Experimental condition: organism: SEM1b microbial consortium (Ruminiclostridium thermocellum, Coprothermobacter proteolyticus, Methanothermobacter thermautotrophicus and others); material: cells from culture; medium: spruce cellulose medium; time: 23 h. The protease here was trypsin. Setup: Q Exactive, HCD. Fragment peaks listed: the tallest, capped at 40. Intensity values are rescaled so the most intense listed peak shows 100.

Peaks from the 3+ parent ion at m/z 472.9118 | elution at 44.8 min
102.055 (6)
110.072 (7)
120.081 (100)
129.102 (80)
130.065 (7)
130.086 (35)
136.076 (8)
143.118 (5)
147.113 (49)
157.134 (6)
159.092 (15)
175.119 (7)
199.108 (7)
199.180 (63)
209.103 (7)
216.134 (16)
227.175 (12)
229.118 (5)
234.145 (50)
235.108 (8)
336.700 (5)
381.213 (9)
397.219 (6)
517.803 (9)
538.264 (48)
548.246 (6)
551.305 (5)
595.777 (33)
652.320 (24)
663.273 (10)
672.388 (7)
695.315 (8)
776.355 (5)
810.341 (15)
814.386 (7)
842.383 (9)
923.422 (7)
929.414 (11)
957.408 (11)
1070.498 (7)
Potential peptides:
  LLDFRDEFFSK | 99%
Modifications: none
Molecular formula: C67H97N15O19
Calculated mass: 1415.7085 Da
Error: +3.6 ppm
Matched intensity: 74%
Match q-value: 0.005
Source protein: Queuine tRNA-ribosyltransferase (tgt, A3DE13)
Organism: Acetivibrio thermocellus
Peak labels: {"imm E": 102.055, "imm F": 120.081, "y1-H2O": 129.102, "y1-NH3": 130.086, "y1": 147.113, "a2": 199.180, "y2-H2O": 216.134, "b2": 227.175, "internal-LD": 229.118, "y2": 234.145, "internal-FS": 235.108, "y3": 381.213, "y8(2+)": 538.264, "internal-FRDE": 548.246, "y9(2+)": 595.777, "y10(2+)": 652.320}